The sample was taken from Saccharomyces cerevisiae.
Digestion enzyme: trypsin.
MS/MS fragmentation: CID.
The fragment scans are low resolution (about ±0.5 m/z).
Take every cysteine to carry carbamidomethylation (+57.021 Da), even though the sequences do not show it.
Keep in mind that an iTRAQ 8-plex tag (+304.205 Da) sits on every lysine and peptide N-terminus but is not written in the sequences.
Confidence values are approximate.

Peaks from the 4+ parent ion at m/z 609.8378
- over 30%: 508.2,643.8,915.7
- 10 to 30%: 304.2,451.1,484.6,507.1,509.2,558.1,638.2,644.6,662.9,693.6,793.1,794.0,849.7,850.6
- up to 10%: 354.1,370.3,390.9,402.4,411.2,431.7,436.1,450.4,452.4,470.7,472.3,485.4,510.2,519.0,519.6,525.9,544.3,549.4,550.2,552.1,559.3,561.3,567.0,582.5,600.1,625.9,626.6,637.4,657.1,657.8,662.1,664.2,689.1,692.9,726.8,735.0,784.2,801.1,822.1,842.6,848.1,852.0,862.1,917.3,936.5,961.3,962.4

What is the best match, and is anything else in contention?
MLASNFFAQAEALMVGK [99%]

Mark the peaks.
304.2: y3^2; 451.1: y1; 508.2: y2; 509.2: y2 iso1; 549.4: b2; 625.9: y9^2; 657.8: b9^2; 693.6: b10^2; 735.0: y11^2; 915.7: b14^2

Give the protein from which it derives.
Glucose-6-phosphate isomerase (PGI1, P12709), residues 433 to 449.